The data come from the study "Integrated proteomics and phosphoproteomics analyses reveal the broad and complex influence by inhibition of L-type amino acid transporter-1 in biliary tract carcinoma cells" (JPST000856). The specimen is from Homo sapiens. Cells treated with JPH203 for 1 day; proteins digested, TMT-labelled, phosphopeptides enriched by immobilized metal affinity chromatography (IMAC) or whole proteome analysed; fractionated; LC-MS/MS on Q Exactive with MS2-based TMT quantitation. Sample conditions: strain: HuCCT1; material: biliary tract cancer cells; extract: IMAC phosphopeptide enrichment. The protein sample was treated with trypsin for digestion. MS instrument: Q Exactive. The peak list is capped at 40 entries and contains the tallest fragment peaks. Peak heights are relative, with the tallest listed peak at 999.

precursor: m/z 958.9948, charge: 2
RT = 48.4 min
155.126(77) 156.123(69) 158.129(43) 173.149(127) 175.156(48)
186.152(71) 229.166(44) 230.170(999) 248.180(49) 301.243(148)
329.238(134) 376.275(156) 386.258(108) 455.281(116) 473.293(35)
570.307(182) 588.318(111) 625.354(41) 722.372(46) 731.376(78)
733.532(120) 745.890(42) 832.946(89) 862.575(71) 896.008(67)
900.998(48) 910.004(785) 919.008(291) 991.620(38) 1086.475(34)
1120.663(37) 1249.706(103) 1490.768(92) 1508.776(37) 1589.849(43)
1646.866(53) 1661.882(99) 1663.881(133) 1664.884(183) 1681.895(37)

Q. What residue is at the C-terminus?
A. Lysine (K)

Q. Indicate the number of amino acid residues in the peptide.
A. 10 residues in total.

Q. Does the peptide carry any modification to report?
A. The answer is yes: a TMT 6/10/11-plex tag on the N-terminus, phosphorylation on S3, a TMT 6/10/11-plex tag on K9 and a TMT 6/10/11-plex tag on K10.

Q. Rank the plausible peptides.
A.
1. (+229.16)-VGS(+79.97)DEEEEK(+229.16)K(+229.16)	high

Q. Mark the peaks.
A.
m/z 376.275: y1
m/z 733.532: y2
m/z 862.575: y3
m/z 991.620: y4
m/z 1120.663: y5
m/z 1249.706: y6
m/z 625.354: y6++
m/z 329.238: b1
m/z 386.258: b2
m/z 1490.768: y9-H3PO4
m/z 745.890: y9-H3PO4++
m/z 455.281: b3-H3PO4
m/z 570.307: b4-H3PO4
m/z 1086.475: b8-H3PO4
m/z 722.372: b9-H3PO4++
m/z 301.243: a1
m/z 910.004: prec-H3PO4++
m/z 230.170: whole tag

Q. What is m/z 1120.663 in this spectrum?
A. Ion y5 is the peak at m/z 1120.663: the last 5 residues (EEEKK), charge 1+.

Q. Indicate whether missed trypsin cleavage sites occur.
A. 1 altogether: after K9.

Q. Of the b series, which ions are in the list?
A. b1 and b2.